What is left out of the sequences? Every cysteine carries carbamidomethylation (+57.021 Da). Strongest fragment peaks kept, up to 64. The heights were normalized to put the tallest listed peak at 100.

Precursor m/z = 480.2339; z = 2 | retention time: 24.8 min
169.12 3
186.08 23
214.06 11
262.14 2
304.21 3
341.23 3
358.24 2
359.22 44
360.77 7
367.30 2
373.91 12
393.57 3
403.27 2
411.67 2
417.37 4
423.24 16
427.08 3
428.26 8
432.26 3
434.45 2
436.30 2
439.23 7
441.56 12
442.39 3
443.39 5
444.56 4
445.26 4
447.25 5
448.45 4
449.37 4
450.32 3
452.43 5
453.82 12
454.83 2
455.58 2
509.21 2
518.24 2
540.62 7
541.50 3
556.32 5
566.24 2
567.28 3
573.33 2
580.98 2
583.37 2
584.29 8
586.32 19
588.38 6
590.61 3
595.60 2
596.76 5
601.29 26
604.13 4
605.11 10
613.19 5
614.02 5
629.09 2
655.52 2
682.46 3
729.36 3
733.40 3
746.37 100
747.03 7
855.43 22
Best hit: NVCNIPDK
Confidence in the match: confident
Modified residues: only the fixed ones
Molecular formula: C39H66N12O14S
Precursor mass error: -1.0 ppm
Bonds covered: 5 of 7
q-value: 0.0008
Precursor neutral mass: 958.453 Da
Peak annotations: 186.08 a2, 214.06 b2, 262.14 y2, 341.23 y3-H2O, 359.22 y3, 373.91 y6++, 423.24 y7++, 573.33 a5, 583.37 b5-H2O, 584.29 b5-NH3, 586.32 y5, 601.29 b5, 729.36 y6-NH3, 746.37 y6

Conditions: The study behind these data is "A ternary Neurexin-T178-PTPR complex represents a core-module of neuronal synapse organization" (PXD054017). The study's record names Mus musculus and Rattus norvegicus. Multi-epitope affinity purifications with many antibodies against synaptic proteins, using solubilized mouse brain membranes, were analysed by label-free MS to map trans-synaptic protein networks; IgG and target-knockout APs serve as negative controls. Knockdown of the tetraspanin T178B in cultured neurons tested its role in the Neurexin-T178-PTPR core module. Experimental condition: material: brain membrane fraction; treatment: affinity purification with anti-GBRA1; method: Orbitrap Elite, CID top10. The digestion used trypsin. Fragment m/z values are accurate only to about 0.5.